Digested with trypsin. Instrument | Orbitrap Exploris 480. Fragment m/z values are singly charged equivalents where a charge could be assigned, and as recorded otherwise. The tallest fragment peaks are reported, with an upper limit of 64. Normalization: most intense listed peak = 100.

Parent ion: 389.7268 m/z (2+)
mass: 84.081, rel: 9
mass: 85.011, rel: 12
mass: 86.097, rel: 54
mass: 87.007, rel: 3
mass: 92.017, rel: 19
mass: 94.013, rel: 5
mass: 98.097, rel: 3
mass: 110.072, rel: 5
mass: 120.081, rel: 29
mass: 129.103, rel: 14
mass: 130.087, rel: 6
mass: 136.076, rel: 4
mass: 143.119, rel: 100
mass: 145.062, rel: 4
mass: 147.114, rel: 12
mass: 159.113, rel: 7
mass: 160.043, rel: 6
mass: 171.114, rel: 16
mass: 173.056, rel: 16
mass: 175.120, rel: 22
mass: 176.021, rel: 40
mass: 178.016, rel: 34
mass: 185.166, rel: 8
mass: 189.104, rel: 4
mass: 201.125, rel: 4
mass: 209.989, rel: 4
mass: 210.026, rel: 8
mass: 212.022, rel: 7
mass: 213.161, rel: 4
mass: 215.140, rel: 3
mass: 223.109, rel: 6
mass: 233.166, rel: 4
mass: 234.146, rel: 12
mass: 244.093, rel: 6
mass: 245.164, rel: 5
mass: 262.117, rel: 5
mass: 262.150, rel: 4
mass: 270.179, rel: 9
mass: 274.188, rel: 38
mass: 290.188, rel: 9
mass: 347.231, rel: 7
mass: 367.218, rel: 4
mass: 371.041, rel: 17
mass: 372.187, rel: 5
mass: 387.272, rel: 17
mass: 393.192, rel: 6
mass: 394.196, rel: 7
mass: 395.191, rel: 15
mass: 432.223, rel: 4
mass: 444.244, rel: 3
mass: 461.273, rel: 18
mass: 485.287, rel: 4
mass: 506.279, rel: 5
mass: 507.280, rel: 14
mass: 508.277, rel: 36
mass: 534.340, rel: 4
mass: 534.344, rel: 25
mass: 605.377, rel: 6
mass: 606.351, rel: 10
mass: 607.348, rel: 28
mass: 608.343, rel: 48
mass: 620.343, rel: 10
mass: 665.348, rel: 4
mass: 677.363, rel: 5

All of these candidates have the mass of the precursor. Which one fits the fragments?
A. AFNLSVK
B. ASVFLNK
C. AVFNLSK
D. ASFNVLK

Selected: C, AVFNLSK. The b and y ion matches total 1 for A, 1 for B, 7 for C and 1 for D.

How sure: 98%
Fragment annotation:
imm K-NH3: 84.081
imm L/I: 86.097
imm F: 120.081
y1-H2O: 129.103
y1-NH3: 130.087
a2: 143.119
y1: 147.114
b2: 171.114
y2: 234.146
a3: 290.188
y3: 347.231
b4: 432.223
y4-NH3: 444.244
y4: 461.273
y5: 608.343